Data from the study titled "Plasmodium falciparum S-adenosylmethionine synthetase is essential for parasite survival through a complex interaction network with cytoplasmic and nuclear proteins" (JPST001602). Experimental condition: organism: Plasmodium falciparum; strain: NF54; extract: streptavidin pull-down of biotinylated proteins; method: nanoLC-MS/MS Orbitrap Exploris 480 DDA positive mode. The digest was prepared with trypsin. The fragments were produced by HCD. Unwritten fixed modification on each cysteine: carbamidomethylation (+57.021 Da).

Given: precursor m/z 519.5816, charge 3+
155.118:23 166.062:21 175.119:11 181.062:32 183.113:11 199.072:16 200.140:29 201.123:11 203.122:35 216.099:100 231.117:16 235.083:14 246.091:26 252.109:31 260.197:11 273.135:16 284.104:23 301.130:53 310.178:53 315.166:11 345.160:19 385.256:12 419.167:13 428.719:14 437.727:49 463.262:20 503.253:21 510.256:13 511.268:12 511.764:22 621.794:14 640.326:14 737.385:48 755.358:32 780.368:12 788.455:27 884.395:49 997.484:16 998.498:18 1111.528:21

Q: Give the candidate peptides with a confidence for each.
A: SQVMNIEDSKDYK - 99%

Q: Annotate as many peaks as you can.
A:
199.07: b2-NH3
216.10: b2
310.18: y2
315.17: b3
345.16: internal VMN
621.79: y10++
640.33: y5
755.36: y6
884.40: y7
997.48: y8
1111.53: y9

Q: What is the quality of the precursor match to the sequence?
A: The mass error is +2.7 ppm, as the calculated m/z is 519.5802.

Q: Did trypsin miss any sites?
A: 1 in total, after K10.